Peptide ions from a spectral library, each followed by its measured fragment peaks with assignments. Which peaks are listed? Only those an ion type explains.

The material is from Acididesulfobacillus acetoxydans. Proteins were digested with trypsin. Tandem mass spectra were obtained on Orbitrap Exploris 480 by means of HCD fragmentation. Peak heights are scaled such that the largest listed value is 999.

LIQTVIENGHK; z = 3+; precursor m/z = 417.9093
(101.072 189) <imm. Q>
(102.055 95) <imm. E>
(110.072 205) <imm. H>
(129.103 303) <y1-H2O>
(130.087 92) <y1-NH3>
(147.114 144) <y1>
(199.182 999) <a2>
(227.177 148) <b2>
(284.173 111) <y2>
(341.196 91) <y3>
(349.189 153) <y6²⁺>
(355.236 68) <b3>
(438.274 118) <b4-H2O>
(455.236 297) <y4>
(504.269 459) <y9-H2O²⁺>
(537.340 85) <b5-H2O>
(566.270 232) <y5-H2O>
(567.261 79) <y5-NH3>
(584.283 625) <y5>
(697.367 703) <y6>
(796.439 373) <y7>
(879.463 78) <y8-H2O>
(897.490 346) <y8>
Confidence: firm

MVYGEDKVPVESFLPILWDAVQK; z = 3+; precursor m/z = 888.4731
(104.054 36) <imm. M>
(120.081 296) <imm. F>
(129.103 49) <y1-H2O>
(136.077 64) <imm. Y>
(147.114 42) <y1>
(169.135 63) <int VP-CO>
(183.150 161) <int LP-CO>
(197.130 53) <int VP>
(203.123 255) <a2>
(211.145 139) <int LP>
(231.118 188) <b2>
(258.148 38) <y2-NH3>
(275.172 56) <y2>
(324.230 83) <int LPI>
(326.173 146) <int PVE>
(374.243 34) <y3>
(394.183 28) <b3>
(413.204 45) <int PVES>
(445.281 92) <y4>
(465.165 42) <int YGED>
(535.309 258) <y9²⁺>
(560.302 124) <y5>
(591.848 26) <y10²⁺>
(592.354 30) <y10²⁺ isotope>
(624.306 54) <b11²⁺>
(625.337 54) <int PILWD>
(658.817 123) <b12-H2O²⁺>
(667.825 105) <b12²⁺>
(673.356 42) <int PVESFL>
(696.378 67) <int PILWDA>
(732.348 59) <b13-H2O²⁺>
(741.357 30) <b13²⁺>
(746.387 258) <y6>
(823.371 47) <b7>
(859.473 279) <y7>
(904.435 28) <b8-H2O>
(922.439 280) <b8>
(972.562 97) <y8>
(1069.611 999) <y9>
(1118.565 42) <b10>
(1182.687 86) <y10>
(1247.614 34) <b11>
(1316.633 74) <b12-H2O>
(1334.629 72) <b12>
(1481.700 55) <b13>
(1594.812 60) <b14>
(1741.981 33) <y15>
Confidence: firm

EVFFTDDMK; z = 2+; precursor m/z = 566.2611
(102.055 701) <a1>
(120.081 999) <imm. F>
(129.103 173) <y1-H2O>
(147.114 131) <y1>
(201.124 602) <a2>
(211.109 91) <b2-H2O>
(229.120 159) <b2>
(278.155 190) <y2>
(508.210 104) <y4>
(609.256 516) <y5>
(756.326 457) <y6>
(903.394 414) <y7>
Confidence: firm